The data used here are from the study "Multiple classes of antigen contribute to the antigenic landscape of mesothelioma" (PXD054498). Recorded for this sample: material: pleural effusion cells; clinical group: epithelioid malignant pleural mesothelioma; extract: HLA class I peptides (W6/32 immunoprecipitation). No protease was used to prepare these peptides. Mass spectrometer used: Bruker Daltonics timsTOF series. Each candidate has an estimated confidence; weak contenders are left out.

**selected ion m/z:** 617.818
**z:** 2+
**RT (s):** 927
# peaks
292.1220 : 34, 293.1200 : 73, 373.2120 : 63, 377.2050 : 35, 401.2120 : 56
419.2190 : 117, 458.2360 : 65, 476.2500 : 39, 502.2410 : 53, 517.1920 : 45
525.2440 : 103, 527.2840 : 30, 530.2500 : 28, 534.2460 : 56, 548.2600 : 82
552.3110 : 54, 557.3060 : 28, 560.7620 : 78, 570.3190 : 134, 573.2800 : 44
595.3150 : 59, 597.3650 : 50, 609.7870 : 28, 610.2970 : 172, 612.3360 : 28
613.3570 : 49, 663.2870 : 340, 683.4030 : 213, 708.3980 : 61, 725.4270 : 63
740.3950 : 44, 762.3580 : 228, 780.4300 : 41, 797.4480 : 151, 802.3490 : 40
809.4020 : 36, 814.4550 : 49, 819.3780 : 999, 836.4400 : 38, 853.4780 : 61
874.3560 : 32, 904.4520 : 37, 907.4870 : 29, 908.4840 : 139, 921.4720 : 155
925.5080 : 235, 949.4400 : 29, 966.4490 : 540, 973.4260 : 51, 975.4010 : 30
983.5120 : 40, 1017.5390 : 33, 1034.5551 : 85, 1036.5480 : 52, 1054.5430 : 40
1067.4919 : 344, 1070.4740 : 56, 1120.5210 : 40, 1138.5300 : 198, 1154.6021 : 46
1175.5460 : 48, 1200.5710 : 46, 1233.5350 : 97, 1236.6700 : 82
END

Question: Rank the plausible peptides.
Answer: AELKQLNQQY [confident, 99%]

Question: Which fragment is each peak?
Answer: 925.5080 = b8+, 683.4030 = b6+, 921.4720 = y7+, 797.4480 = b7+, 908.4840 = b8-NH3+, 570.3190 = b5+, 1034.5551 = y8+, 552.3110 = b5-H2O+, 904.4520 = y7-NH3+, 292.1220 = y2-H2O+, 527.2840 = b9++, 907.4870 = b8-H2O+

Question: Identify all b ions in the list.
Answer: b5, b6, b7, b8 and b9.

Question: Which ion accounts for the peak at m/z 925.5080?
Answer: The peak at m/z 925.5080 is b8+: the first 8 residues (AELKQLNQ), charge 1+.